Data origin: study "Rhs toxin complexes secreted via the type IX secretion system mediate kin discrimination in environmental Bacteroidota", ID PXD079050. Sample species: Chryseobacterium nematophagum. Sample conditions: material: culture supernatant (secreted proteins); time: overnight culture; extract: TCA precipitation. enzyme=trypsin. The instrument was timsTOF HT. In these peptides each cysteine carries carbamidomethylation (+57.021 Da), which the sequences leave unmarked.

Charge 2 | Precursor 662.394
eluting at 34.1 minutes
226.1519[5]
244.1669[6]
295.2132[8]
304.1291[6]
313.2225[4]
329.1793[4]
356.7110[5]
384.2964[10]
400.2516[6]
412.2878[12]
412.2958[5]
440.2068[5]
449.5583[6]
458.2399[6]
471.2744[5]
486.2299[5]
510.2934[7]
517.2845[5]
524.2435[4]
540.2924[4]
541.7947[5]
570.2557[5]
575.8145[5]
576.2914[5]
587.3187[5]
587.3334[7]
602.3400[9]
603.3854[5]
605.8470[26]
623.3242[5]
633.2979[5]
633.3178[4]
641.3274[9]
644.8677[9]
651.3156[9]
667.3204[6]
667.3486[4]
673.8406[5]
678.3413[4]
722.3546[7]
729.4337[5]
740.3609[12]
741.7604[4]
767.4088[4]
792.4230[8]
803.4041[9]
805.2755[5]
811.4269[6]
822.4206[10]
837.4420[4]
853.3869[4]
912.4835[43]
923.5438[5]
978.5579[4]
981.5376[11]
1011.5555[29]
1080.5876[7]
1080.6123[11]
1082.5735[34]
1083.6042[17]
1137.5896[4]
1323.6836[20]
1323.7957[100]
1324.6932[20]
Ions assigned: 244.1669 = y(2)+ +PK; 811.4269 = y(7)+; 912.4835 = y(8)+ +T; 1011.5555 = y(9)+ +V; 1082.5735 = y(10)+ +A; 541.7947 = y(10)++; 605.8470 = y(11)++ +K; 313.2225 = b(3)+ +LKA; 412.2958 = b(4)+ +V; 981.5376 = b(9)+; 1080.6123 = b(10)+ +V; 295.2132 = b(3)-H2O+; 384.2964 = a(4)+
Proposed sequence: LKAVTFGYTVPK
How sure: 99%
Elemental formula: C64H102N14O16
Calculated mass: 1322.7598 Da
Share of listed intensity explained: 31%